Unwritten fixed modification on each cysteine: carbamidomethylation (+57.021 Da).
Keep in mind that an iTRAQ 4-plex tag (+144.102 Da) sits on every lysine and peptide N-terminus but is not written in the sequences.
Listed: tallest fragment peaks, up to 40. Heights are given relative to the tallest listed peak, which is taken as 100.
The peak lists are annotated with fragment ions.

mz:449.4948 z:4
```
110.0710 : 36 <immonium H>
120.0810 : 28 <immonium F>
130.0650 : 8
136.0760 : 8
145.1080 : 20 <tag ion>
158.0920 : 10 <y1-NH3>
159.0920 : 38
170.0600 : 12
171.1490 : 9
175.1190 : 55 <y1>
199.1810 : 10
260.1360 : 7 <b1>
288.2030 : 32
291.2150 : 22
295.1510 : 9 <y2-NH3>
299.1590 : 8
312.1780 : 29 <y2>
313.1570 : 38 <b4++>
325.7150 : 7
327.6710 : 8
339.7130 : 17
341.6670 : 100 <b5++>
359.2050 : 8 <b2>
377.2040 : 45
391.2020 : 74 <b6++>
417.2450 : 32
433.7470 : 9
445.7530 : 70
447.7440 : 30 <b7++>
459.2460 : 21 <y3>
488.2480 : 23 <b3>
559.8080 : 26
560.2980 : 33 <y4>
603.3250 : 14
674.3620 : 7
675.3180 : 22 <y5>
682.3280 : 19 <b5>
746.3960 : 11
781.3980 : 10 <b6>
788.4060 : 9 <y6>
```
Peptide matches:
1. DVEHGVLLLDTFHR, probability 99%
Mods: only the fixed ones
Share of listed intensity explained: 60%
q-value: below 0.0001
Species: Mus musculus
Precursor neutral mass: 1793.950 Da
Order not fixed by the main ion series: none

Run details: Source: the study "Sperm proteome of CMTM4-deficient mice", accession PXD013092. This sample is of Mus musculus origin. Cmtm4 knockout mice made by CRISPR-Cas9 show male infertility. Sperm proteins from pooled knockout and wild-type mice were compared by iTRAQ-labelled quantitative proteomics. Recorded for this sample: material: sperm; itraq mix: Cmtm4 knockout and wild type. Peptides were produced with trypsin as the protease. What were the spectra measured on? Q Exactive.